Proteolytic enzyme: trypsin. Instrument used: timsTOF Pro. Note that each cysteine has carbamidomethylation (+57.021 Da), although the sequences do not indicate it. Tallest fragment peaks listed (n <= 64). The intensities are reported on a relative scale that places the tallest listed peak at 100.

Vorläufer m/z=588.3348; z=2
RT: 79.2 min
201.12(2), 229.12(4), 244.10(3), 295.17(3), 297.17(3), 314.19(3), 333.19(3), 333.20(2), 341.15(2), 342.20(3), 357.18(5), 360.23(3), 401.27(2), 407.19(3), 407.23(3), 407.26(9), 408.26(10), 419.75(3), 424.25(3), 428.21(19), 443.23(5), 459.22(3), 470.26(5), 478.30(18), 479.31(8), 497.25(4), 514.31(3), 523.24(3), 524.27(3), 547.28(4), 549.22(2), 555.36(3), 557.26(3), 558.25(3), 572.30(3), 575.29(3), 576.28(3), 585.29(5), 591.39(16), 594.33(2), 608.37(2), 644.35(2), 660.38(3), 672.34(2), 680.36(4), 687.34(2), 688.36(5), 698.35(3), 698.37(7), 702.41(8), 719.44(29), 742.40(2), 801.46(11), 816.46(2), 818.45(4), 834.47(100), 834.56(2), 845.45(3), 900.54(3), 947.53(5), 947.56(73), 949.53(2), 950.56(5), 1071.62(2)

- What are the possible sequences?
  - DLLDQIAFIK - 99%

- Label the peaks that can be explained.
  201.12 -> a2 | 229.12 -> b2 | 342.20 -> b3 | 357.18 -> LDQ internal | 360.23 -> y6^2 | 407.26 -> y3 | 428.21 -> DQIA internal | 470.26 -> LLDQ internal | 478.30 -> y4 | 585.29 -> b5 | 591.39 -> y5 | 680.36 -> b6-18 | 698.37 -> b6 | 702.41 -> y6-17 | 719.44 -> y6 | 816.46 -> y7-18 | 834.47 -> y7 | 947.56 -> y8

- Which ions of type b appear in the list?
  b2, b3, b5 and b6.

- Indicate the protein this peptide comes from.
  5'-deoxynucleotidase (BKM63_00415, A0A1J7CCZ2), residues 5 to 14.

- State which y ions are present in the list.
  y3, y4, y5, y6, y7 and y8.

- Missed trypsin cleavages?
  No site was missed.